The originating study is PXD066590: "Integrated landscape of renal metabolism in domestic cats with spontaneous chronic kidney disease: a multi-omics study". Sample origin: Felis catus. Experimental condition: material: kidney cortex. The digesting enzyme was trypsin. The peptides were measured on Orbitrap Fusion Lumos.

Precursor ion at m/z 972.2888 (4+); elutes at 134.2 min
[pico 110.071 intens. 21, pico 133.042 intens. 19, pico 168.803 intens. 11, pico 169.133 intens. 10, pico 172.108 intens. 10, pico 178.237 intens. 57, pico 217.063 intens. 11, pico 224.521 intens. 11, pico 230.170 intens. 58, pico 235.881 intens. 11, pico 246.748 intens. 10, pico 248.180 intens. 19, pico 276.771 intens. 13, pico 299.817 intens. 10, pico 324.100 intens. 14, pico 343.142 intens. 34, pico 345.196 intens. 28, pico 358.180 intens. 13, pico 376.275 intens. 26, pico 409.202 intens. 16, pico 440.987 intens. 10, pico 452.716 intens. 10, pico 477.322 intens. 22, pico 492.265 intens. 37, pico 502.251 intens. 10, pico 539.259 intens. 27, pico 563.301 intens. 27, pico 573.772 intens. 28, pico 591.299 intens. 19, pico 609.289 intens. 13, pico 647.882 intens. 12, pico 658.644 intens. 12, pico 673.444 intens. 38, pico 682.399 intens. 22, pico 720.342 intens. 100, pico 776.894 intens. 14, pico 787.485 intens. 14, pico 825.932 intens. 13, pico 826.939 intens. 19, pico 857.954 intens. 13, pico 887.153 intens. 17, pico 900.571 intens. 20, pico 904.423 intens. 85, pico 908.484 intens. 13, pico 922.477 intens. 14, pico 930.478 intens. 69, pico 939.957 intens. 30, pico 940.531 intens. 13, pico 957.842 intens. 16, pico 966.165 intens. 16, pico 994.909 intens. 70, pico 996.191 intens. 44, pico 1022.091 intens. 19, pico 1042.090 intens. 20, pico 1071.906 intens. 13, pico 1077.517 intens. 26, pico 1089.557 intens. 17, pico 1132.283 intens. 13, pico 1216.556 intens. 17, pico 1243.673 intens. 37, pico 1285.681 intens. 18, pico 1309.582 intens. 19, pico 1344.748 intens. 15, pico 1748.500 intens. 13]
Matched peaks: 376.275: y_1 | 477.322: y_2 | 673.444: y_4 | 787.485: y_5 | 900.571: y_6 | 1022.091: y_14++ | 994.909: y_20+++ | 1132.283: y_24+++ | 492.265: b_2 | 563.301: b_3 | 904.423: b_6 | 857.954: b_11++ | 922.477: b_12++ | 887.153: b_17+++ | 957.842: b_19+++ | 996.191: b_20+++ | 1071.906: b_22+++ | 940.531: PNLEK[TMT6plex]E internal | 230.170: tag ion
Proposed peptide: [TMT6plex]-FDAPEDPNLEK[TMT6plex]EPLTK[TMT6plex]FPDDINPVTK[TMT6plex] [strong, 90%]
Mods: a TMT 6/10/11-plex tag on the N-terminus, a TMT 6/10/11-plex tag on K11, a TMT 6/10/11-plex tag on K16 and a TMT 6/10/11-plex tag on K26
Calculated mass: 3885.1223 Da
Precursor error: +1.0 ppm
Cleavages seen: 12 of 25
Source protein: Succinate dehydrogenase assembly factor 4, mitochondrial (SDHAF4, A0ABI7XTY1)
Residues: 57-82
Organism: Felis catus